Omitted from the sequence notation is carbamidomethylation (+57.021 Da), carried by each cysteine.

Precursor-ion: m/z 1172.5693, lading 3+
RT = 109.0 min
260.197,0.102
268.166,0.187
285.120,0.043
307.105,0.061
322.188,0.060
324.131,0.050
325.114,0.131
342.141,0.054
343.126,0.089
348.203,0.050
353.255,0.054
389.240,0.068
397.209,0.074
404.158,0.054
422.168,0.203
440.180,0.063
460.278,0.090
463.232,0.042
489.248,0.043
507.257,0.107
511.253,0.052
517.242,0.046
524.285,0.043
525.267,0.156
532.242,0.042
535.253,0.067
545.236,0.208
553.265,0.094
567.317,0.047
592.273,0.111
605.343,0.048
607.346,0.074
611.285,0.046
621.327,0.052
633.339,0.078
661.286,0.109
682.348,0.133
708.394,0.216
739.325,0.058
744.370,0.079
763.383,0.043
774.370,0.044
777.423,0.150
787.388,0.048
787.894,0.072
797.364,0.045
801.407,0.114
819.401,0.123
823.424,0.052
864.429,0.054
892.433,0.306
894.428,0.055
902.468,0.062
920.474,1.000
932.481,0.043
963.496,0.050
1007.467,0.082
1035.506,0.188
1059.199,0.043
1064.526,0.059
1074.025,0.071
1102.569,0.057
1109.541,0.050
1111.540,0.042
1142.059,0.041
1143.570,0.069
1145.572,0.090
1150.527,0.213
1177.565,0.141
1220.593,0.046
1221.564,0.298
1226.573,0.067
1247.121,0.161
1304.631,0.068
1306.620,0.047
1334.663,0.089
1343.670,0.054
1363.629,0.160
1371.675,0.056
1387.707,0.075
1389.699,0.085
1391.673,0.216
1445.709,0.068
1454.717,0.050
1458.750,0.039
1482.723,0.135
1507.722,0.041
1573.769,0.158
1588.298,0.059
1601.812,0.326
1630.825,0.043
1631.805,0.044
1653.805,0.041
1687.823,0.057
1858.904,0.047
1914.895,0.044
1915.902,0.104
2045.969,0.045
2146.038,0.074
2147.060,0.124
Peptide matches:
1. (+42.01)-ANGGPLGEGLDPLHPGGAFDPLGLADDPDTFAELK (55%)
2. anything else (45%)
Ion assignments:
y2	260.197
internal-GPL	268.166
b3	285.120
b4-H2O	324.131
b4-NH3	325.114
b4	342.141
internal-PLH	348.203
y3	389.240
internal-PLGE	397.209
b5-NH3	422.168
y4	460.278
internal-DPLH	463.232
internal-PDTFA	532.242
b6-NH3	535.253
internal-PGGAFD	545.236
internal-PLGEGL	567.317
b7-NH3	592.273
y5	607.346
y11 2+	611.285
internal-PDTFAE	661.286
y6	708.394
y14-NH3 2+	744.370
y15 2+	801.407
y7	823.424
y8-H2O	902.468
y8	920.474
y9	1035.506
y21-H2O 2+	1064.526
y22 2+	1142.059
y10	1150.527
y11	1221.564
y24 2+	1247.121
y25 2+	1304.631
y12	1334.663
y27 2+	1389.699
y13	1391.673
y28-NH3 2+	1445.709
y29 2+	1482.723
b16-NH3	1507.722
y15	1601.812
b20	1914.895
y21	2146.038
y21 isotope	2147.060

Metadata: The biological source of the sample is Chlamydomonas reinhardtii. The study examines how the LHC-like protein LHL4, induced by UV-B and blue light photoreceptor signalling in Chlamydomonas reinhardtii, protects photosystem II under light stress. Crosslinking mass spectrometry was applied to LHL4-containing blue native gel bands from thylakoids to map its interaction with monomeric photosystem II core complexes. The proteins underwent trypsin digestion. Instrument used: Orbitrap Exploris 480.